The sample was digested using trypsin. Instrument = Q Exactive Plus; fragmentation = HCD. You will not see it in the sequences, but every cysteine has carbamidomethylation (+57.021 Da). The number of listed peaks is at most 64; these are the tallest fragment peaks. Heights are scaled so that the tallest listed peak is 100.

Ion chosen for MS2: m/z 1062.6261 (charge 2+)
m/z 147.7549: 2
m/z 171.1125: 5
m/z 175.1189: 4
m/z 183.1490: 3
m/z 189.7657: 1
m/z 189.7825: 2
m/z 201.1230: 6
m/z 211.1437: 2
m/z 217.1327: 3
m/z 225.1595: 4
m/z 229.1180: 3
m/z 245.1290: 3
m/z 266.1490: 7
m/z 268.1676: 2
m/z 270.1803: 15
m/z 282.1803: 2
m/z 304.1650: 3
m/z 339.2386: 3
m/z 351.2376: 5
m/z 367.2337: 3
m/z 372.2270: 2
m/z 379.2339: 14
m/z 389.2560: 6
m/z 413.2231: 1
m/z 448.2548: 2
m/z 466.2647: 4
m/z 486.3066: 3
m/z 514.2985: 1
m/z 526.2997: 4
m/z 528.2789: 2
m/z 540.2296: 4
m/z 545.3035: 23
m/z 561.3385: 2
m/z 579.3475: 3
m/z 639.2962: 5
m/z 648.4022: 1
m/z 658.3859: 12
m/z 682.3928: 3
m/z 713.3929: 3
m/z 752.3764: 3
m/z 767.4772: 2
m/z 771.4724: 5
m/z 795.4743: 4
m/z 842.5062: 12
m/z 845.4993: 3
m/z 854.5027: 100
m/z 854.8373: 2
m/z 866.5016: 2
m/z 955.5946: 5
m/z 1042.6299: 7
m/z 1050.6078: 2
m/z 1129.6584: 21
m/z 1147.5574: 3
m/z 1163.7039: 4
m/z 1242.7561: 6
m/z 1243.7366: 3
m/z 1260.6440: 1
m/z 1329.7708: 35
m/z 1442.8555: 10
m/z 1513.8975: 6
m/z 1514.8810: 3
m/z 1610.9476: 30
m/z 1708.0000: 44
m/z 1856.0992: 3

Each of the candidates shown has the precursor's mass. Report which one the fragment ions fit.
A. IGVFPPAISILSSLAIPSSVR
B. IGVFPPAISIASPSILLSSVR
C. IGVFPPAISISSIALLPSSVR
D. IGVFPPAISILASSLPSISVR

The peptide is IGVFPPAISISSIALLPSSVR (C).

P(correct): 99%
Fragment ions: 171.1125: b2 | 175.1189: y1 | 183.1490: LP-CO internal | 201.1230: IS internal | 211.1437: LP internal | 217.1327: FP-CO internal | 245.1290: FP internal | 266.1490: PPA internal | 270.1803: b3 | 282.1803: PAI internal | 304.1650: GVF internal | 379.2339: PPAI internal | 448.2548: y4 | 466.2647: PPAIS internal | 486.3066: a5 | 514.2985: b5 | 528.2789: y5-NH3 | 545.3035: y5 | 579.3475: PPAISI internal | 658.3859: y6 | 682.3928: b7 | 767.4772: a8 | 771.4724: y7 | 795.4743: b8 | 842.5062: y8 | 845.4993: y17-H2O^2 | 854.5027: y17^2 | 955.5946: y9 | 1042.6299: y10 | 1129.6584: y11 | 1329.7708: y13 | 1442.8555: y14 | 1513.8975: y15 | 1610.9476: y16 | 1708.0000: y17